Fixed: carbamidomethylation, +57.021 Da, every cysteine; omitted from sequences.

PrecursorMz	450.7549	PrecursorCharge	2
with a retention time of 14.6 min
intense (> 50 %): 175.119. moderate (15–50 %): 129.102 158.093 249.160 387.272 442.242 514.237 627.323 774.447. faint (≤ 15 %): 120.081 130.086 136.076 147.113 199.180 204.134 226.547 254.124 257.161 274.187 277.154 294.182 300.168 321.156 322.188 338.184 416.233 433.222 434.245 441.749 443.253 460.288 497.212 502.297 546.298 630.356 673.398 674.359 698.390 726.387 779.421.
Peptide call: NRQDIVR
How sure: 0.99
Molecular formula: C36H65N15O12
Calculated mass: 899.4937 Da
Precursor error: +1.7 ppm
Explained intensity: 54%
Backbone bonds with an ion: 5 of 6
From protein: Amidophosphoribosyltransferase (purF, H9UES0)
Order not fixed by the main ion series: N1-R2
Interpreted peaks: y1-NH3 (158.093), y1 (175.119), b2-NH3 (254.124), y2-NH3 (257.161), y2 (274.187), y3 (387.272), p-H2O++ (441.749), p-NH3++ (442.242), b4-NH3 (497.212), y4 (502.297), b4 (514.237), b5 (627.323), y5 (630.356), a6 (698.390), b6 (726.387)

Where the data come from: Biological source: Fervidobacterium pennivorans DSM 9078. Sample details: strain: DSM 9078; genome: CP003260. Protein cleavage by trypsin. MS instrument: Orbitrap Exploris 480.